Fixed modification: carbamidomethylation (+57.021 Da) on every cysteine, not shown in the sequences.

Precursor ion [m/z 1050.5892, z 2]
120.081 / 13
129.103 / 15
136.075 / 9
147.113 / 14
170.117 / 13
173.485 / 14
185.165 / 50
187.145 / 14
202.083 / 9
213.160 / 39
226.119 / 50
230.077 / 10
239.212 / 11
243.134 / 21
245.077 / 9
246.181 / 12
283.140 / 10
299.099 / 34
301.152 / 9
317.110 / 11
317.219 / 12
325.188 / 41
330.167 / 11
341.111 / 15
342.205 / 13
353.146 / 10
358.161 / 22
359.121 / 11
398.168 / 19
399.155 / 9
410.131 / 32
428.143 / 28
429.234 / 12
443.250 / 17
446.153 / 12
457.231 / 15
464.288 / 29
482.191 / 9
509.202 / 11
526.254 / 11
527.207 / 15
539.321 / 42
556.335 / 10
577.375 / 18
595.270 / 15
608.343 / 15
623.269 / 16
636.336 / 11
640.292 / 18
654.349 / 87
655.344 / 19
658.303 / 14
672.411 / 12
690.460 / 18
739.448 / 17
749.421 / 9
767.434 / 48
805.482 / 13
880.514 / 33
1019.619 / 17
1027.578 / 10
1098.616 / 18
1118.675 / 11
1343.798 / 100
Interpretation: VLEDNSVPQVK(hib)DIIFAVK, fairly high
Molecular formula: C96H158N22O30; Theoretical neutral mass: 2099.1514 Da; Precursor error: +5.9 ppm; Backbone bonds with an ion: 14 of 17
Peak identities:
- 147.113: y1
- 246.181: y2
- 317.219: y3
- 464.288: y4
- 577.375: y5
- 690.460: y6
- 805.482: y7
- 1019.619: y8
- 1118.675: y9
- 1343.798: y11
- 672.411: y11 2+
- 213.160: b2
- 342.205: b3
- 457.231: b4
- 658.303: b6
- 129.103: y1-H2O
- 640.292: b6-H2O
- 185.165: a2
- 429.234: a4
- 283.140: internal-NSV-H2O
- 299.099: internal-DNS-H2O
- 301.152: internal-NSV
- 317.110: internal-DNS
- 325.188: internal-VPQ
- 341.111: internal-EDN-H2O
- 358.161: internal-LED
- 359.121: internal-EDN
- 443.250: internal-K(hib)DI
- 446.153: internal-EDNS
- 539.321: internal-PQVK(hib)
- 556.335: internal-K(hib)DII
- 654.349: internal-PQVK(hib)D
- 767.434: internal-PQVK(hib)DI
- 120.081: imm(F)

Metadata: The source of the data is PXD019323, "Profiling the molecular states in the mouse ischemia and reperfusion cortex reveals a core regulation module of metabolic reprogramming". Derived from Mus musculus. Proteolysis: trypsin. Fragmentation: HCD; instrument: Q Exactive Plus.